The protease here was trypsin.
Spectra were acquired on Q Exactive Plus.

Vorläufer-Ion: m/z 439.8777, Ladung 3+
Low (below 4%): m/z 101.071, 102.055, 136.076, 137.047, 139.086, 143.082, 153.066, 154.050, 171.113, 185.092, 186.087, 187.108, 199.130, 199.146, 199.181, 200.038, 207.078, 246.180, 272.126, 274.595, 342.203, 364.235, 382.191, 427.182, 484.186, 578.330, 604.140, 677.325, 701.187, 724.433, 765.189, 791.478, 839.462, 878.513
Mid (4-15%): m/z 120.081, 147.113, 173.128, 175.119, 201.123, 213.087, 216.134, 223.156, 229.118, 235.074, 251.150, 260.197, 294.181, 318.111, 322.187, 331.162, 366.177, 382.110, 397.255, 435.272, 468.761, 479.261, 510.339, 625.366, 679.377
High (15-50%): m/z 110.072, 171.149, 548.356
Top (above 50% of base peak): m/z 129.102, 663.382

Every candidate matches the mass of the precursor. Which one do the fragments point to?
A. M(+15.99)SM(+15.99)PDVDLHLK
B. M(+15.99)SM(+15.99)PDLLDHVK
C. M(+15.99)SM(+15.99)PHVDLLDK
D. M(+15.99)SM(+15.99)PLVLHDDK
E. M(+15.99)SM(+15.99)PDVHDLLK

A
Count of matched b and y ions: 11 for A, 7 for B, 5 for C, 5 for D and 8 for E.

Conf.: 99%
Peaks accounted for:
110.072 → imm. H
129.102 → y(1)-H2O
147.113 → y(1)
199.130 → y(3)(2+)
207.078 → a(2)
235.074 → b(2)
260.197 → y(2)
318.111 → b(3)-CH4SO
382.110 → b(3)
397.255 → y(3)
468.761 → y(8)(2+)
510.339 → y(4)
625.366 → y(5)
724.433 → y(6)
839.462 → y(7)